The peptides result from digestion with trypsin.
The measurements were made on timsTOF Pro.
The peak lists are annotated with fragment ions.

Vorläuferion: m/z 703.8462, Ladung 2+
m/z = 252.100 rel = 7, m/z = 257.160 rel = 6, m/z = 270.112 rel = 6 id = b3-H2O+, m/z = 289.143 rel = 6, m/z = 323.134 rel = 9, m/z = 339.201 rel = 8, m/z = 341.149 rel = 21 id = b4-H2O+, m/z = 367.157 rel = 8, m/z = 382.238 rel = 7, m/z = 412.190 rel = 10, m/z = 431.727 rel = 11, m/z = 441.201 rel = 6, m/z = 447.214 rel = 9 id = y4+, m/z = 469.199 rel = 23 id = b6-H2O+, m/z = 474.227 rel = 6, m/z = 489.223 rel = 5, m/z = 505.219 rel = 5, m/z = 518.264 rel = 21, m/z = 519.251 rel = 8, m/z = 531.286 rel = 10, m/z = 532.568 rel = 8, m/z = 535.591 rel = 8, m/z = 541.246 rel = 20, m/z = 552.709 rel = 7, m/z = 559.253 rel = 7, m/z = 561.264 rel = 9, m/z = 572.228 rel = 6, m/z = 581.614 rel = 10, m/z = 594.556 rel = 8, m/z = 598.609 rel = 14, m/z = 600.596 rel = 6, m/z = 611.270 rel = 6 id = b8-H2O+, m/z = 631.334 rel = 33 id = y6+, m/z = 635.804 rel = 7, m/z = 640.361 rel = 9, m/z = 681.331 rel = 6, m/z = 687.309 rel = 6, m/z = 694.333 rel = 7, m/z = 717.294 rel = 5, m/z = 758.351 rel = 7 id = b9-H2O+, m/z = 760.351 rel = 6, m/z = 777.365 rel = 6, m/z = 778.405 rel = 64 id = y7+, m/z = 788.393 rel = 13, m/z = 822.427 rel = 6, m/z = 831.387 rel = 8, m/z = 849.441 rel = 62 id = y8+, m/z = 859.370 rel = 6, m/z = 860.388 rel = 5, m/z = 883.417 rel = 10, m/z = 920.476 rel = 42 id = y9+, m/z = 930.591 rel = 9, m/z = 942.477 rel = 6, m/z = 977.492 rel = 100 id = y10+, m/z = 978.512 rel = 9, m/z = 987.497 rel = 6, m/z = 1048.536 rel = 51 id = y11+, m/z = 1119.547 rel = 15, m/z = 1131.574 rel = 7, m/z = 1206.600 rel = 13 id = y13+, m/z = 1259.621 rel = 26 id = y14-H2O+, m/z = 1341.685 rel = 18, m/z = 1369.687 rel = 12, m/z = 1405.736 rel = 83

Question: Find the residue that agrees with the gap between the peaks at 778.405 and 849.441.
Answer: The spacing of 71.036 matches alanine (A), whose residue mass is 71.037.

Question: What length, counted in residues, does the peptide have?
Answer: 15 residues.

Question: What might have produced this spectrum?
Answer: EASAAGAAFLADNAK
P(correct): 99%

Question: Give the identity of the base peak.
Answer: mz=977.492; ion=y10+; description=the last 10 residues (GAAFLADNAK), charge 1+

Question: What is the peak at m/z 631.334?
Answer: m/z 631.334 represents y6+, namely the last 6 residues (LADNAK), charge 1+.